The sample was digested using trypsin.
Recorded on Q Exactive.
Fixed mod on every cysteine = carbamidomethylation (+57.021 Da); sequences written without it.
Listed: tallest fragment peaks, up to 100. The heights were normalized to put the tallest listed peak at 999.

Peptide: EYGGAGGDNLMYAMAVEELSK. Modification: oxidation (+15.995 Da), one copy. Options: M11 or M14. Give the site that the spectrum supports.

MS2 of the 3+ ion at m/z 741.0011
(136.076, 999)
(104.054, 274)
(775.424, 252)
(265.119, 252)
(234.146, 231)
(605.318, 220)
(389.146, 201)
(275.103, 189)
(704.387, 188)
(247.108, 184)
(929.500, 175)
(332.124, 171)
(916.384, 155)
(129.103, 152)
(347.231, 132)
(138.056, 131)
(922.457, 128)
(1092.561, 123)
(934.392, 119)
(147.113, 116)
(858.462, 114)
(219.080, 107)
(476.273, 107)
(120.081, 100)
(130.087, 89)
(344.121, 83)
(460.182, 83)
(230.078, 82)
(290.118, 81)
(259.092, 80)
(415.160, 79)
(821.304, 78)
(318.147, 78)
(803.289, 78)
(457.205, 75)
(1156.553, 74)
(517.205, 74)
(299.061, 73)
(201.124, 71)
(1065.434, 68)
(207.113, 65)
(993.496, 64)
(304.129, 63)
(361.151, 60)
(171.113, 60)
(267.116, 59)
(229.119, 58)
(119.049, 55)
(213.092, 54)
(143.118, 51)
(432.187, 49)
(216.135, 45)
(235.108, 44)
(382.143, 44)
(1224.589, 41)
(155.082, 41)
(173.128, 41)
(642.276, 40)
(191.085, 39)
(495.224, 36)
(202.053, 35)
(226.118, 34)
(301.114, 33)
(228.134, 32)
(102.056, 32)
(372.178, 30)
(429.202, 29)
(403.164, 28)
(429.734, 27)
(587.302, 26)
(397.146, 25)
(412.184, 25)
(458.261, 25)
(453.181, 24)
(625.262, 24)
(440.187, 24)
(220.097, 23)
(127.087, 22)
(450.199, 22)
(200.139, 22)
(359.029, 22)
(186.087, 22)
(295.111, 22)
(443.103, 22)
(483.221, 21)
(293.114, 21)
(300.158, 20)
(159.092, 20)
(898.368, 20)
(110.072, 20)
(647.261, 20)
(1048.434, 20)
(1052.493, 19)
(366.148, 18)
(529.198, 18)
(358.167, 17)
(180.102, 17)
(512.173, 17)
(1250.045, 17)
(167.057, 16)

Agreement with y8 at 922.457, b11 at 1065.434 and y10 at 1156.553 is found for M14 but not for M11. The position is M14, as in EYGGAGGDNLMYAM[Oxidation]AVEELSK.

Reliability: high, 99%
Interpreted peaks:
a1 102.056
immonium M 104.054
y1-H2O 129.103
y1-NH3 130.087
immonium Y 136.076
AV-CO internal 143.118
y1 147.113
AV internal 171.113
LS-CO internal 173.128
GGA internal 186.087
AM[Oxidation]-CO internal 191.085
NL-CO internal 200.139
LS internal 201.124
YA-CO internal 207.113
y2-H2O 216.135
AM[Oxidation] internal 219.080
NL internal 228.134
VE internal 229.119
DN internal 230.078
y2 234.146
YA internal 235.108
EE internal 259.092
a2 265.119
MY-CO internal 267.116
b2-H2O 275.103
AM[Oxidation]A internal 290.118
b2 293.114
MY internal 295.111
AVE internal 300.158
AGGD internal 301.114
M[Oxidation]AV internal 318.147
b3-H2O 332.124
GGDN internal 344.121
y3 347.231
MYA internal 366.148
EEL internal 372.178
YAM[Oxidation] internal 382.143
b4-H2O 389.146
AVEE internal 429.202
YAM[Oxidation]A internal 453.181
y4-H2O 458.261
b5-H2O 460.182
y4 476.273
b6-H2O 517.205
y5-H2O 587.302
y5 605.318
y6 704.387
y7 775.424
b9-H2O 803.289
b9 821.304
y8-CH4SO 858.462
b10-H2O 916.384
y8 922.457
y9-CH4SO 929.500
b10 934.392
y9 993.496
b11 1065.434
y10-CH4SO 1092.561
y10 1156.553